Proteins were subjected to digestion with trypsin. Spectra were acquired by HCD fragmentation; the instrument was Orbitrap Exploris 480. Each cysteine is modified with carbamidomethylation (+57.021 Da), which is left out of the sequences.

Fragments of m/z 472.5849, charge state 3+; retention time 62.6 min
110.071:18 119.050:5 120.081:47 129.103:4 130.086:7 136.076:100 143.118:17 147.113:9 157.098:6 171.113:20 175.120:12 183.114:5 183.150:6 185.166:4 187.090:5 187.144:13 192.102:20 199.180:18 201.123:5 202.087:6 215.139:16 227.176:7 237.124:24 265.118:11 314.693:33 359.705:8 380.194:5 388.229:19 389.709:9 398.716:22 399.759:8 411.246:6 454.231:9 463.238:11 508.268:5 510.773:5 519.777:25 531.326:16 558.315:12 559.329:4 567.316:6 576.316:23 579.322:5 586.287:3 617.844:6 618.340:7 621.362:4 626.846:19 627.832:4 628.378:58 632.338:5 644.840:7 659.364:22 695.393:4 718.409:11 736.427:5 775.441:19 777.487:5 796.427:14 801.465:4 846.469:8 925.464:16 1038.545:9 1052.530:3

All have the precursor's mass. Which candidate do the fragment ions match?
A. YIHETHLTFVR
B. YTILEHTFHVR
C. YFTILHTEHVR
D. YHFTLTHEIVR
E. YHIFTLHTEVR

YTILEHTFHVR, listed as B. A count of matched b and y ions gives 2 for A, 13 for B, 4 for C, 3 for D and 3 for E.

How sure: 0.99
Peaks accounted for:
| m/z | ion |
|---|---|
| 110.071 | H immonium |
| 120.081 | F immonium |
| 136.076 | Y immonium |
| 175.120 | y1 |
| 187.144 | internal-TI-CO |
| 199.180 | internal-IL-CO |
| 215.139 | internal-TI |
| 227.176 | internal-IL |
| 237.124 | a2 |
| 265.118 | b2 |
| 380.194 | internal-LEH |
| 389.709 | y6-H2O(2+) |
| 398.716 | y6(2+) |
| 411.246 | y3 |
| 454.231 | y7-H2O(2+) |
| 463.238 | y7(2+) |
| 510.773 | y8-H2O(2+) |
| 519.777 | y8(2+) |
| 558.315 | y4 |
| 567.316 | y9-H2O(2+) |
| 576.316 | y9(2+) |
| 617.844 | y10-H2O(2+) |
| 618.340 | y10-NH3(2+) |
| 626.846 | y10(2+) |
| 659.364 | y5 |
| 796.427 | y6 |
| 925.464 | y7 |
| 1038.545 | y8 |